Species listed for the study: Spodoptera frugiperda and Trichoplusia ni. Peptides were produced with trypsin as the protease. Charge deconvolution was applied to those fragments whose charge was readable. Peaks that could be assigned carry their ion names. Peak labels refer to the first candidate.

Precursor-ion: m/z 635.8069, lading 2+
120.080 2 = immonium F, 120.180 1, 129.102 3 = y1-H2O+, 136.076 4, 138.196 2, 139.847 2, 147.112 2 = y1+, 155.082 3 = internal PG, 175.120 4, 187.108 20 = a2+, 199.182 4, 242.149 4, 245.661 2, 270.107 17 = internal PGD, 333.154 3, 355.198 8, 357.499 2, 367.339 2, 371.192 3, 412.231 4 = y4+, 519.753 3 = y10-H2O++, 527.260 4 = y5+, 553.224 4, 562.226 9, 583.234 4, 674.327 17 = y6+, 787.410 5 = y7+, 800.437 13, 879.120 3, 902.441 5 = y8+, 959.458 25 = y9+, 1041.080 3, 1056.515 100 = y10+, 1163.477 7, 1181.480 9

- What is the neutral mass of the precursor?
  The neutral mass is 1269.599 Da, from (m/z − 1.00728) × 2.

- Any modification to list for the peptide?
  No, none.

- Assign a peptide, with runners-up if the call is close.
  DVPGDIFDGHAK
Probability: 99%
Not ruled out: none

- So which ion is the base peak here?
  m/z 1056.515 is labelled y10+, which refers to the last 10 residues (PGDIFDGHAK), charge 1+.

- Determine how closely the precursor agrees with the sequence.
  The error is +0.2 ppm relative to the theoretical m/z of 635.8068.

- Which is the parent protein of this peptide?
  Glucose-6-phosphate 1-dehydrogenase (LOC113501060, A0A7E5WBQ7, Trichoplusia ni), residues 354 to 365.

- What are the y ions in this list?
  y1, y4, y5, y6, y7, y8, y9 and y10.